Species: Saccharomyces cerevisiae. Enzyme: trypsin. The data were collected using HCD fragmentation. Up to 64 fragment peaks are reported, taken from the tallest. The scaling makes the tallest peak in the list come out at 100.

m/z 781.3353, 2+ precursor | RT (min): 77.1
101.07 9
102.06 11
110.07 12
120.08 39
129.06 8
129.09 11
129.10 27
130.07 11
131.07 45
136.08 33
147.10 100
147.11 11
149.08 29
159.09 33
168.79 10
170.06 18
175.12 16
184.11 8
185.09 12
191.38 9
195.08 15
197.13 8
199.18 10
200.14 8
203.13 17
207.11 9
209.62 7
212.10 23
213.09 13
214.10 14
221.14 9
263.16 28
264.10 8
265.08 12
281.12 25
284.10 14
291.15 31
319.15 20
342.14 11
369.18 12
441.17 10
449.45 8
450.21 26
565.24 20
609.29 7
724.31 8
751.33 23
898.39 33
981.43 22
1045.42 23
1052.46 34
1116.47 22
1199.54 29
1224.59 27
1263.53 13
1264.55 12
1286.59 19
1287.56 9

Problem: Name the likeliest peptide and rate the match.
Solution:
* NPSFAM(ox)FWDSMGR	0.99

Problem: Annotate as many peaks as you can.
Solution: 120.08 = imm F; 159.09 = imm W; 175.12 = y1; 184.11 = a2; 195.08 = b2-NH3; 212.10 = b2; 281.12 = b3-H2O; 450.21 = y4; 565.24 = y5; 724.31 = y12^2+; 898.39 = y7; 981.43 = y8-CH4SO; 1045.42 = y8; 1052.46 = y9-CH4SO; 1116.47 = y9; 1199.54 = y10-CH4SO; 1263.53 = y10

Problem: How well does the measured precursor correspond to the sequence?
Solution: The error is +4.5 ppm, given a calculated m/z of 781.3318.

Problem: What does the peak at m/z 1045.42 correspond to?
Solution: m/z 1045.42, ion y8, the last 8 residues (MFWDSMGR), charge 1+.

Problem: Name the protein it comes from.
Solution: RNA-binding protein RMD9, mitochondrial (RMD9, P53140), residues 120 to 132.

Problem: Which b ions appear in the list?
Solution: b2.